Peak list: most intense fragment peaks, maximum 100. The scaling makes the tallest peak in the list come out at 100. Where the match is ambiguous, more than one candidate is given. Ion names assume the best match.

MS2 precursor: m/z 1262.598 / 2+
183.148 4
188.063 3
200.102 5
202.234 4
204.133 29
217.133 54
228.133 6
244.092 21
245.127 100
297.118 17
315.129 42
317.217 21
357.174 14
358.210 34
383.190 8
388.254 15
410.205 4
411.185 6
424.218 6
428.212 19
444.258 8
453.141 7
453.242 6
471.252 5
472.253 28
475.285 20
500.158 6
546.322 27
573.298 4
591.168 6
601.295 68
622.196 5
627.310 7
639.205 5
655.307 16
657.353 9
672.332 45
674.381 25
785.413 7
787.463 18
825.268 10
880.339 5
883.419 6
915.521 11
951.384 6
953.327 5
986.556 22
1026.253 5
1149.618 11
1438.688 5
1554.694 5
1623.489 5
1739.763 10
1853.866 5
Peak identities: 200.102 -> internal AQ | 204.133 -> y2 | 217.133 -> a2 | 228.133 -> internal IN | 244.092 -> internal NE | 245.127 -> b2 | 297.118 -> internal NEA-H2O | 315.129 -> internal NEA | 317.217 -> y3 | 357.174 -> internal INE | 358.210 -> b3 | 388.254 -> y4 | 428.212 -> internal AINE | 444.258 -> a4 | 453.141 -> internal C[+57.0215]EY | 472.253 -> b4 | 475.285 -> y5 | 546.322 -> y6 | 573.298 -> a5 | 601.295 -> b5 | 655.307 -> b6-NH3 | 657.353 -> y7-NH3 | 672.332 -> b6 | 674.381 -> y7 | 785.413 -> b7 | 787.463 -> y8 | 883.419 -> b8-NH3 | 915.521 -> y9 | 986.556 -> y10 | 1149.618 -> y11 | 1438.688 -> y13
Possible sequences:
* [+26.0157]-FAINEAIDADC[+57.0215]EYAQLQASALGK (90%)
Modifications: an acetaldehyde adduct on the N-terminus and carbamidomethylation on C11 | Share of listed intensity explained: 85% | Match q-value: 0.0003 | From protein: GCN5-related N-acetyltransferase (Fjoh_4304, A5FBV7) | Location: 201-223 | Precursor neutral mass: 2523.181 Da | Order not fixed by the main ion series: F1-A2, D8-D10, C11-E12, G22-K23

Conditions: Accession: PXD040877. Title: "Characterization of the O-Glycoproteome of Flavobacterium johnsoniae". Biological source: Flavobacterium johnsoniae UW101. Experimental condition: strain: UW101; material: soluble fraction; extract: SDS-PAGE gel bands, trypsin digest. The proteins had been digested by trypsin. The data come from Orbitrap Fusion Lumos.